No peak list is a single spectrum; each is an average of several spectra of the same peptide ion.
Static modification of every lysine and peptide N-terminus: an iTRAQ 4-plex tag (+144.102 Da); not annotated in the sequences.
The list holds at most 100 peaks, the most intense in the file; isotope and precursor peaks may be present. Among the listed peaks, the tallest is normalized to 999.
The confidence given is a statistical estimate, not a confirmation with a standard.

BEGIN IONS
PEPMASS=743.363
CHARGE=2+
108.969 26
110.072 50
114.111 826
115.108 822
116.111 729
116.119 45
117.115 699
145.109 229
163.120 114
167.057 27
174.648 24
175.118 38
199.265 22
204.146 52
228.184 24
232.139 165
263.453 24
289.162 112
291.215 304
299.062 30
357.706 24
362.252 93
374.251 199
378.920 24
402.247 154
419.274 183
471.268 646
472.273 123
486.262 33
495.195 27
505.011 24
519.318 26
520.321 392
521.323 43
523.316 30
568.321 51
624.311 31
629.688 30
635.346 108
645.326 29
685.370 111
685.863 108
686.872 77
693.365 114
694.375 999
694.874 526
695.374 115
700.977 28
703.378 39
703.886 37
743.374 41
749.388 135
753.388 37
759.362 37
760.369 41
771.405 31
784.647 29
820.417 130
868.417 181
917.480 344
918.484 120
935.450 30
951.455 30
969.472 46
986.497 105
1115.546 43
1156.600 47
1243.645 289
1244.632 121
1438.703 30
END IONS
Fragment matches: 114.11 -> reporter ion | 115.11 -> reporter ion | 116.11 -> reporter ion | 116.12 -> reporter ion | 117.12 -> reporter ion | 145.11 -> intact tag | 204.15 -> a(1) | 232.14 -> b(1) | 289.16 -> b(2) | 291.22 -> y(1) | 362.25 -> y(2) | 374.25 -> a(3) | 402.25 -> b(3) | 419.27 -> y(3) | 471.27 -> b(4)-98 | 472.27 -> b(4)-98 isotope | 520.32 -> y(4) | 521.32 -> y(4) isotope | 568.32 -> b(5)-98 | 635.35 -> y(5) | 694.38 -> precursor-98^2 | 694.87 -> precursor-98^2 isotope | 695.37 -> precursor-98^2 2nd isotope | 749.39 -> y(6) | 820.42 -> y(7) | 868.42 -> b(8)-98 | 917.48 -> y(8) | 918.48 -> y(8) isotope | 969.47 -> b(9)-98 | 986.50 -> y(9)-98 | 1156.60 -> y(11)-98
Proposed peptide: SGLS[Phospho]PANDTGAK - 99%
Mods: phosphorylation on S4 | Chemical formula: C53[13C]6H101N16[15N]2O24P | Calculated mass: 1484.7116 Da | Cleavages seen: 11 of 11 | Organism: Mus musculus

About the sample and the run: Sample: Mus musculus. Dissociation method: HCD.